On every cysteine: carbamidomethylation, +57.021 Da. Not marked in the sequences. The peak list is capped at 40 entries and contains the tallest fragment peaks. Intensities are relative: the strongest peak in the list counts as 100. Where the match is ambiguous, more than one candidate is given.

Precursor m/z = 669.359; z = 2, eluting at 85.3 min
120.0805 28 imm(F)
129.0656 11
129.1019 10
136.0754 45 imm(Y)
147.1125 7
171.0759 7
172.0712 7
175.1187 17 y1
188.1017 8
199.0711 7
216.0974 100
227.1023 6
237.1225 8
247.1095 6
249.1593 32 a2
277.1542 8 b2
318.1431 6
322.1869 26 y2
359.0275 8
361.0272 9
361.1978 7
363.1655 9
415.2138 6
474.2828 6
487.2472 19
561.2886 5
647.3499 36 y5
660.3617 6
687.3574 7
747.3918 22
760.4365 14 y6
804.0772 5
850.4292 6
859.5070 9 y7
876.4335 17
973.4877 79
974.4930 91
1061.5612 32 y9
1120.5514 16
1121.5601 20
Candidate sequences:
- LYSDVIPLDFR (confidence 99%)
Modifications: none; Chemical formula: C63H96N14O18; Calculated monoisotopic mass: 1336.7027 Da; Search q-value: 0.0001; Neutral mass: 1336.703 Da; Stretches of unproven order: L1-Y2, S3-D4, P7-D9
Probable co-eluting peptide: TNFPESWLWR/2 at m/z 668.33, with b2 at 216.0974; y2 at 361.1978; b3 at 363.1655; y3 at 474.2828; y4 at 660.3617; y5 at 747.3918; y6 at 876.4335; y7 at 973.4877; y8 at 1120.5514

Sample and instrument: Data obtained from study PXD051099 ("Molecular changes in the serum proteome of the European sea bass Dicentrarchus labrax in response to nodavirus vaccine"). The material is from Dicentrarchus labrax. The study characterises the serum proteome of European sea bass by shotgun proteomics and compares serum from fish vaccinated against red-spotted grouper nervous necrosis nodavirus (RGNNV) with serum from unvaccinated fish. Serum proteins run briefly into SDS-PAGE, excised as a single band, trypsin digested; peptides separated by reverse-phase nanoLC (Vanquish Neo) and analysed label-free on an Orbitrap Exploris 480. Experimental condition: material: blood serum. Digestion was done with trypsin. Acquired on Orbitrap Exploris 480.